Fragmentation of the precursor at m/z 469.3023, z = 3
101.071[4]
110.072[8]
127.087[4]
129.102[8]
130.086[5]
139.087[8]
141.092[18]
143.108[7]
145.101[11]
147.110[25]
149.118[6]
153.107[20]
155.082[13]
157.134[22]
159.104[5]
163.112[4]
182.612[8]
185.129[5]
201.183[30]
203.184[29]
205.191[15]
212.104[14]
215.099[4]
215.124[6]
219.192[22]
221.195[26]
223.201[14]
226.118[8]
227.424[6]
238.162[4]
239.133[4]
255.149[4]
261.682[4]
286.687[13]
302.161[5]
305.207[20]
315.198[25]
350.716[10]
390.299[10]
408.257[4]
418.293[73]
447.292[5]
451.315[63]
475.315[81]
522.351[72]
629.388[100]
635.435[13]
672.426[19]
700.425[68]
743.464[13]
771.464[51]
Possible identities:
1. (itraq8)-LGPGAALAK(itraq8) (confidence 99%)
Chemical formula: C50[13C]14H112N16[15N]2O16; Calculated mass: 1404.8914 Da; Bonds covered: 7 of 8; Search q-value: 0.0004
Labelled peaks: internal GP-CO 127.087, internal GP 155.082, internal AL-CO 157.134, internal AL 185.129, internal GPG 212.104, internal PGA 226.118, y2²⁺ 261.682, a1 390.299, b1 418.293, y1 451.315, b2 475.315, y2 522.351, b4 629.388, y3 635.435, a5 672.426, b5 700.425, a6 743.464, b6 771.464

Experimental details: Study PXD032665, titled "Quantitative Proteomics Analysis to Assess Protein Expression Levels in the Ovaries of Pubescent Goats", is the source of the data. The sample was prepared from Capra hircus. Conditions of this sample: strain: Anhui white goat; material: ovary; itraq mix: prepubertal and pubertal ovaries. The protein sample was treated with trypsin for digestion. The mass spectrometer was Q Exactive HF.